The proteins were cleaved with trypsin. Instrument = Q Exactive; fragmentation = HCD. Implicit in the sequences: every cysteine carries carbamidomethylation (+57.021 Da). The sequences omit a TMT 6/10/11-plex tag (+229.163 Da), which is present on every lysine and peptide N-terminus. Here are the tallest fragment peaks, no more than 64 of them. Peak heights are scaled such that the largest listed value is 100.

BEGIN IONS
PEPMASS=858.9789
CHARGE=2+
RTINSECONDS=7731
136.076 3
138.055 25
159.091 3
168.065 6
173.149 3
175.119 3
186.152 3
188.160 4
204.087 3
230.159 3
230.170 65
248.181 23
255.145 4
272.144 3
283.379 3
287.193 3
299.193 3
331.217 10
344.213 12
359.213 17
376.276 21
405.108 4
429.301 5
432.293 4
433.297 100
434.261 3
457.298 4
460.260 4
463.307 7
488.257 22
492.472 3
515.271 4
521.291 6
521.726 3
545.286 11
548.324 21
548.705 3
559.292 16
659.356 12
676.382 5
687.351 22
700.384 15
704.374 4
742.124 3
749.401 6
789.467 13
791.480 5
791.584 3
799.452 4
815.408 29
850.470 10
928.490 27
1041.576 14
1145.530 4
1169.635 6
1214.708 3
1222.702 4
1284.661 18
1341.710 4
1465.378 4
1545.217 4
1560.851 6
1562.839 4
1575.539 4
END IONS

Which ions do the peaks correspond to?
cleaved tag 230.17, a1 331.22, b1 359.21, y1 376.28, y2 433.30, a2 460.26, b2 488.26, y3 548.32, b3 559.29, y4-NH3 659.36, y4 676.38, b4 687.35, y5 789.47, b5 815.41, prec-NH3 2+ 850.47, b6 928.49, b7 1041.58, b8 1169.64, b9 1284.66

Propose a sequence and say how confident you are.
EEAQQLLQN(deam)GK, probability 99%

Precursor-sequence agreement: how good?
Calculated m/z 858.9803 implies an error of -1.6 ppm.

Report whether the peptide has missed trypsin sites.
It has none.

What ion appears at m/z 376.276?
Identity of m/z 376.276: y1 - the last residue (K), charge 1+.

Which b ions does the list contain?
b1, b2, b3, b4, b5, b6, b7, b8 and b9.